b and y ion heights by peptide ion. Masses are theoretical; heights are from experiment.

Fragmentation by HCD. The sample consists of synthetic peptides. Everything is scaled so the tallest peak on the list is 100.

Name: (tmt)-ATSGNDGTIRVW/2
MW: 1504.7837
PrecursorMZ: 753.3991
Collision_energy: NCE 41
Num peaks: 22
205.0972 14 y1
301.2073 41 b1
304.1656 9 y2
402.2550 25 b2
460.2667 10 y3
489.2870 18 b3
546.3085 18 b4
573.3508 9 y4
601.8200 12 b10(2+)
651.3542 2 b11(2+)
660.3514 36 b5
674.3984 2 y5
731.4199 100 y6
775.3784 58 b6
832.3998 29 b7
846.4468 4 y7
933.4475 29 b8
960.4897 2 y8
1017.5112 5 y9
1046.5316 9 b9
1104.5432 8 y10
1205.5909 8 y11

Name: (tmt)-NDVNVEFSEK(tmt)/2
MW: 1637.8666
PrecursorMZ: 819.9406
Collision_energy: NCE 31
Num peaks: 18
344.2131 22 b1
376.2757 51 y1
459.2401 100 b2
505.3183 15 y2
558.3085 39 b3
592.3503 29 y3
672.3514 37 b4
739.4188 45 y4
771.4199 39 b5
868.4614 45 y5
900.4624 44 b6
967.5298 20 y6
1047.5309 17 b7
1081.5728 36 y7
1134.5629 10 b8
1180.6411 40 y8
1263.6055 20 b9
1295.6681 13 y9

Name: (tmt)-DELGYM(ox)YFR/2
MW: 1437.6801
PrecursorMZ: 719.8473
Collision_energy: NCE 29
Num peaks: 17
175.1190 100 y1
322.1874 15 y2
345.1971 82 b1
474.2397 75 b2
483.2311 13 y7(2+)
485.2507 17 y3
587.3238 36 b3
632.2861 3 y4
644.3453 39 b4
795.3494 1 y5
807.4086 41 b5
852.3709 6 y6
954.4440 17 b6
965.4550 8 y7
1094.4976 9 y8
1117.5073 11 b7
1264.5757 7 b8

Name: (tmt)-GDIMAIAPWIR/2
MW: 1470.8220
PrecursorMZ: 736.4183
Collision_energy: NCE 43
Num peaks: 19
175.1190 57 y1
287.1917 9 b1
288.2030 9 y2
402.2186 88 b2
474.2823 2 y3
515.3027 32 b3
571.3351 24 y4
642.3722 12 y5
646.3431 55 b4
717.3802 100 b5
755.4563 6 y6
826.4934 10 y7
830.4644 37 b6
901.5015 34 b7
957.5339 11 y8
1070.6179 24 y9
1184.6335 1 b9
1185.6449 3 y10
1297.7177 3 b10

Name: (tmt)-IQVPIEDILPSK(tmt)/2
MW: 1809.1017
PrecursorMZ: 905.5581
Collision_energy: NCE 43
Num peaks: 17
343.2543 46 b1
376.2757 17 y1
463.3078 6 y2
471.3128 100 b2
560.3605 62 y3
570.3813 31 b3
667.4340 1 b4
673.4446 13 y4
780.5181 2 b5
786.5287 4 y5
901.5556 2 y6
909.5607 1 b6
1024.5876 12 b7
1030.5981 2 y7
1137.6716 2 b8
1240.7350 4 y9
1250.7557 1 b9

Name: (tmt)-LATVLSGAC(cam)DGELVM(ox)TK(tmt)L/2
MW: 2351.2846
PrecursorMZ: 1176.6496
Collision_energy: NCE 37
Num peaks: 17
343.2543 69 b1
414.2914 64 b2
489.3598 44 y2
515.3391 99 b3
590.4075 31 y3
614.4075 100 b4
727.4915 74 b5
737.4429 12 y4
814.5236 33 b6
836.5113 4 y5
871.5450 16 b7
942.5822 21 b8
1102.6128 6 b9
1135.6594 17 y8
1217.6398 20 b10
1403.7039 13 b12
1615.8563 4 b14

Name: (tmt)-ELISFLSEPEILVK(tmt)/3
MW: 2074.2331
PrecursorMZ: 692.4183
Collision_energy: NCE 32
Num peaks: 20
359.2128 3 b1
376.2757 71 y1
464.3075 38 y6(2+)
472.2969 9 b2
475.3441 100 y2
585.3809 21 b3
588.4282 74 y3
672.4130 29 b4
701.5123 31 y4
802.4791 6 y12(2+)
819.4814 50 b5
830.5549 10 y5
927.6076 61 y6
932.5654 32 b6
1019.5975 18 b7
1056.6503 2 y7
1143.6823 4 y8
1148.6400 54 b8
1374.7355 8 b10
1487.8195 1 b11

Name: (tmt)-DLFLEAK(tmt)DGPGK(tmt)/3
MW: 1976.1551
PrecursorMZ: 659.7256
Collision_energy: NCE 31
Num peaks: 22
345.1971 13 b1
376.2757 3 y1
433.2972 1 y2
458.2812 8 b2
530.3500 12 y3
565.8503 23 y7(2+)
587.3714 66 y4
605.3496 8 b3
630.3716 8 y8(2+)
638.3893 15 b7(2+)
686.9136 10 y9(2+)
695.9028 100 b8(2+)
702.3984 9 y5
718.4337 6 b4
724.4135 10 b9(2+)
760.4479 14 y10(2+)
801.4506 2 b11(2+)
816.9899 15 y11(2+)
847.4763 14 b5
918.5134 4 b6
1059.6562 2 y6
1390.7982 2 b8

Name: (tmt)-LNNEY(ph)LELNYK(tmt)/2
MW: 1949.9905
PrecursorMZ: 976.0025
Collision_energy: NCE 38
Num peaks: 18
343.2543 74 b1
376.2757 100 y1
457.2972 50 b2
539.3391 68 y2
571.3401 32 b3
653.3820 62 y3
700.3827 53 b4
766.4661 50 y4
895.5087 33 y5
943.4124 26 b5
1008.5927 20 y6
1056.4965 17 b6
1185.5391 31 b7
1251.6223 5 y7
1298.6230 11 b8
1412.6660 13 b9
1494.7079 5 y9
1575.7294 7 b10

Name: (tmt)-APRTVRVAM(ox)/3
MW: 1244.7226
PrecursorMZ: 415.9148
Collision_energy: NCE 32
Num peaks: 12
166.0532 66 y1
237.0903 15 y2
277.6842 49 b3(2+)
301.2073 100 b1
377.7423 19 b5(2+)
455.7928 15 b6(2+)
473.2686 9 y8(2+)
492.2599 17 y4
505.3271 11 b7(2+)
540.8456 66 b8(2+)
591.3283 11 y5
692.3760 23 y6

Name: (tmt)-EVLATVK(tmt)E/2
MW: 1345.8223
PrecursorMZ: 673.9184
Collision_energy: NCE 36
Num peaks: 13
359.2128 100 b1
458.2812 77 b2
505.3183 45 y2
571.3653 71 b3
600.3918 32 b7(2+)
604.3867 26 y3
642.4024 61 b4
705.4344 48 y4
743.4501 52 b5
776.4716 68 y5
842.5185 32 b6
889.5556 61 y6
988.6240 42 y7

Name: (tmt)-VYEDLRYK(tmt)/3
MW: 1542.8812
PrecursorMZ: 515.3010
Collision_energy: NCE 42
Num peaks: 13
329.2386 25 b1
348.2237 3 y3(2+)
376.2757 31 y1
404.7657 100 y4(2+)
462.2792 3 y5(2+)
492.3019 14 b2
503.2820 2 b6(2+)
539.3391 34 y2
608.3322 3 y7(2+)
621.3445 13 b3
736.3715 40 b4
849.4556 2 b5
1215.6571 2 y7

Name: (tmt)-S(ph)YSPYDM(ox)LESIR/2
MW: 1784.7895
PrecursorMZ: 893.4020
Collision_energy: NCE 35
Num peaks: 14
175.1190 100 y1
288.2030 21 y2
375.2350 80 y3
397.1686 61 b1
504.2776 15 y4
560.2319 4 b2
617.3617 23 y5
647.2639 15 b3
764.3971 30 y6
907.3800 10 b5
1022.4070 25 b6
1139.5402 13 y9
1226.5721 5 y10
1389.6355 7 y11